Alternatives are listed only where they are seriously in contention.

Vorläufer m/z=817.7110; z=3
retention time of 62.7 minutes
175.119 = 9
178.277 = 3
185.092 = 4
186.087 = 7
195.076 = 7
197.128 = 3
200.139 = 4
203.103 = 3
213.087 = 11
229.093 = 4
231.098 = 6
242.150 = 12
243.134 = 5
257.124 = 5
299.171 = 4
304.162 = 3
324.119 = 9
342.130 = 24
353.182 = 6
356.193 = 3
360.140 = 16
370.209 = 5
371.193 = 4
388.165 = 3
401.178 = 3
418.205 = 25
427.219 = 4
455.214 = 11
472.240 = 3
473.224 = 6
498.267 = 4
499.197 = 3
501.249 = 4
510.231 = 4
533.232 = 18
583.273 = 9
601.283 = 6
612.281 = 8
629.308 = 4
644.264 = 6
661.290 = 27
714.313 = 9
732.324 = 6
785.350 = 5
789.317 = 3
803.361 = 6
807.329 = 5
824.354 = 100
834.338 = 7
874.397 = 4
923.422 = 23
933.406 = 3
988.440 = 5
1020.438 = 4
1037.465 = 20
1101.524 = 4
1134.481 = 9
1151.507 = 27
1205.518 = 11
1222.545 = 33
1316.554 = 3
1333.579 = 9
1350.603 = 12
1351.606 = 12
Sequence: ETELQMAANLQANNVYQDNER
Estimated probability: 0.99
Modified residues: none
Matched intensity: 88%
Cleavages seen: 19 of 20
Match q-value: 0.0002
Source protein: DNA replication licensing factor MCM6 (MCM6, P53091)
Order not fixed by the main ion series: E1-T2
What each peak is: y1 = 175.12 | y2 = 304.16 | y3 = 418.21 | y4 = 533.23 | y5 = 661.29 | y6 = 824.35 | y7 = 923.42 | y8 = 1037.47 | y9 = 1151.51 | y10 = 1222.55 | y11 = 1350.60 | b2 = 231.10 | b3 = 360.14 | b4 = 473.22 | b5 = 601.28 | b6 = 732.32 | b7 = 803.36 | b8 = 874.40 | b9 = 988.44 | b10 = 1101.52 | y3-NH3 = 401.18 | y5-NH3 = 644.26 | y6-NH3 = 807.33 | y8-NH3 = 1020.44 | y8-H2O 2+ = 510.23 | y9-NH3 = 1134.48 | y10-NH3 = 1205.52 | y11-NH3 = 1333.58 | b2-H2O = 213.09 | b3-H2O = 342.13 | b4-H2O = 455.21 | b5-H2O = 583.27 | b6-H2O = 714.31 | b7-H2O = 785.35 | a2 = 203.10 | internal AN = 186.09 | internal NN = 229.09 | internal LQ = 242.15 | internal EL = 243.13 | internal AAN = 257.12 | internal ANL = 299.17 | internal ELQ-H2O = 353.18 | internal NLQ = 356.19 | internal AANL = 370.21 | internal ELQ = 371.19 | internal MAAN = 388.17 | internal TELQ = 472.24 | y11 isotope = 1351.61

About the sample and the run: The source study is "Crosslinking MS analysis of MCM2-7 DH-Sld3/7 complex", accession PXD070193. Species: Saccharomyces cerevisiae. Sample details: run type: fraction series; material: purified MCM2-7 double hexamer-Sld3/Sld7 protein complex; treatment: BS3 crosslinking; dose: 5 mM BS3; extract: tryptic peptides, size exclusion enriched crosslinked peptides; fraction: SEC fraction 10. Proteolysis was carried out with trypsin. Tandem mass spectra were obtained on Orbitrap Fusion Lumos.